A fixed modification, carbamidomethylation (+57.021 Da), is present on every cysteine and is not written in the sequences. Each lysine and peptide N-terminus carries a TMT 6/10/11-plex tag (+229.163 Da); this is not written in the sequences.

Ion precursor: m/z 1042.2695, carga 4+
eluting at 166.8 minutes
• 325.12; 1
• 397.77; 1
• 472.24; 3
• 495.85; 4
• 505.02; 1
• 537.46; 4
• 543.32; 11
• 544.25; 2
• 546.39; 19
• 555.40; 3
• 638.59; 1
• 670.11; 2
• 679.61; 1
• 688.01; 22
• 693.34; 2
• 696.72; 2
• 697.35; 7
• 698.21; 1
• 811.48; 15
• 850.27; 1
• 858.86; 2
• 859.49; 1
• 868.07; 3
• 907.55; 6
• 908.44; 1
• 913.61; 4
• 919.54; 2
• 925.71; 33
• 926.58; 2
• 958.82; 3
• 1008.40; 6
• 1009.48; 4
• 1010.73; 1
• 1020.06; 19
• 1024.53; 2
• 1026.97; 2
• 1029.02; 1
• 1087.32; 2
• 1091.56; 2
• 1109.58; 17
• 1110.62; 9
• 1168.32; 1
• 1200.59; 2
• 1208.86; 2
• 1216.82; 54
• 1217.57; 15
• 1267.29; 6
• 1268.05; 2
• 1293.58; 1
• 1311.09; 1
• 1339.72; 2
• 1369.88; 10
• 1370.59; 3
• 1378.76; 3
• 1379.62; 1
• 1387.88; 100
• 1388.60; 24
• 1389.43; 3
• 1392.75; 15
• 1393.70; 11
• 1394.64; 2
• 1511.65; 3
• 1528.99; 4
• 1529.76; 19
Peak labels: b2 472.24, b3 543.32, b3 M+1 544.25, b9++ 555.40, b5 697.35, b5 M+1 698.21, y20+++ 811.48, b7 907.55, b7 M+1 908.44, y24+++ 925.71, y27+++ 1020.06, b9 1109.58, b9 M+1 1110.62, y33+++ 1208.86, y20++ 1216.82, y21++ 1267.29, y24-H2O++ 1378.76, y24++ 1387.88, b12 1392.75, b12 M+1 1393.70
Proposed sequence: EIAPGPLTTPSVPGSTPGPCFLCGSAPGTLHCPSCK (confidence 90%)
Formula: C175[13C]8H291N45[15N]2O55S4; Calculated mass: 4165.0511 Da; Intensity explained: 62%; Cleavages seen: 8 of 35; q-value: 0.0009; Species: Homo sapiens; Residues whose order the peaks leave open: E1-I2, P4-G5, P6-L7, P10-V12, P13-S15, P17-K36

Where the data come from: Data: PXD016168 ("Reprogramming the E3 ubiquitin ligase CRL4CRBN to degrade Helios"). Biological source: Homo sapiens. Recorded for this sample: run type: fraction series; strain: Jurkat; material: cells; health: T-cell acute lymphoblastic leukemia cell line; time: 4 hours; tmt channels: vehicle (DMSO) x3, ALV1 1 µM, ALV2 1 µM; fraction: 4. Protein cleavage by trypsin. Note that the data were acquired on Orbitrap Fusion Lumos with CID fragmentation. MS2 resolution: low (0.5 m/z tolerance).